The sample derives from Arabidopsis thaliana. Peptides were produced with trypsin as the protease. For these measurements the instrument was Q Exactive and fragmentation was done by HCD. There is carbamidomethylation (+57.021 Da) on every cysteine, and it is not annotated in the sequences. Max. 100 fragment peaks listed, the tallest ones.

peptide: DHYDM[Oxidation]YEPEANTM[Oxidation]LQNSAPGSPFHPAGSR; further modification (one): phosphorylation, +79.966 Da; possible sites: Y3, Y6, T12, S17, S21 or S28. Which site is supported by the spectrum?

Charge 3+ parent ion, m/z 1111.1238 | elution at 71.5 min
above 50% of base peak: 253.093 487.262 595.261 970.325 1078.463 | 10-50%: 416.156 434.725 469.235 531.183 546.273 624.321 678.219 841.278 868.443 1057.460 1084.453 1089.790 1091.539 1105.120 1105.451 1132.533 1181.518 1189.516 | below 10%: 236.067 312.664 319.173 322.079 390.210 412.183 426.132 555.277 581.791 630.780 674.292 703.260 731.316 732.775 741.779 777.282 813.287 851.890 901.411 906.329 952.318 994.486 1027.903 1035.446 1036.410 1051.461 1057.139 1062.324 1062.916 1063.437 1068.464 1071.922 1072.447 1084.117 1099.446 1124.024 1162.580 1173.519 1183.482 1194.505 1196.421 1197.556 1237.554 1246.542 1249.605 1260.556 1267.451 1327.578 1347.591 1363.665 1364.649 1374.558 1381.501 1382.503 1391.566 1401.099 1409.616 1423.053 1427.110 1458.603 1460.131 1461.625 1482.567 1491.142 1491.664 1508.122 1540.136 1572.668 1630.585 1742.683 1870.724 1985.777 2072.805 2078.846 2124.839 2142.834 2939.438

S21 accounts for y_11^2 at 595.261, y_11 at 1189.516 and b_18 at 2142.834, which S17 cannot do. S21, not S28, is consistent with y_5 at 487.262, y_6 at 624.321 and y_8 at 868.443. S21, not T12, is consistent with y_11^2 at 595.261, y_11 at 1189.516 and b_18 at 2142.834. S21 carries the modification: DHYDM[Oxidation]YEPEANTM[Oxidation]LQNSAPGS[Phospho]PFHPAGSR.

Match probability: 99%
What each peak is: 487.262: y_5 | 970.325: b_7 | 253.093: b_2 | 595.261: y_11^2 | 1078.463: parent-H3PO4^3 | 1105.451: parent-NH3^3 | 1091.539: y_11-H3PO4 | 1189.516: y_11 | 868.443: y_8 | 546.273: y_11-H3PO4^2 | 416.156: b_3 | 1089.790: parent-CH4SO^3 | 1181.518: y_22^2 | 624.321: y_6 | 1105.120: parent-H2O^3 | 531.183: b_4 | 434.725: y_8^2 | 678.219: b_5 | 1132.533: y_22-H3PO4^2 | 841.278: b_6 | 469.235: y_9-H3PO4^2 | 2142.834: b_18 | 1267.451: b_10 | 906.329: b_7-CH4SO | 630.780: y_12^2 | 319.173: y_3 | 1458.603: y_26^2 | 1260.556: y_12 | 674.292: y_13^2 | 1423.053: b_24^2 | 1461.625: y_14 | 1196.421: b_9 | 1540.136: y_27^2 | 741.779: b_12^2 | 312.664: y_6^2 | 1382.503: b_11 isotope | 1347.591: y_13 | 703.260: int. PGS[Phospho]PFH | 731.316: y_14^2 | 952.318: b_7-H2O | 1381.501: b_11 | 1327.578: y_24^2 | 813.287: a_6 | 1409.616: y_26-H3PO4^2 | 1162.580: y_12-H3PO4 | 1491.142: y_27-H3PO4^2 | 2124.839: b_18-H2O | 851.890: y_16^2 | 1572.668: y_15-NH3 | 1870.724: b_15 | 426.132: int. YDM[Oxidation] | 322.079: int. PGS[Phospho] | 1068.464: y_20^2 | 732.775: b_12-H2O^2 | 390.210: y_4 | 777.282: b_6-CH4SO | 994.486: y_10-H3PO4 | 1249.605: y_13-H3PO4 | 2078.846: b_18-CH4SO | 1036.410: b_17^2 | 1062.916: b_18-H2O^2 | 1071.922: b_18^2 | 1035.446: y_9 | 581.791: y_12-H3PO4^2 | 412.183: int. PEAN | 1401.099: y_25^2 | 1183.482: b_21-H3PO4^2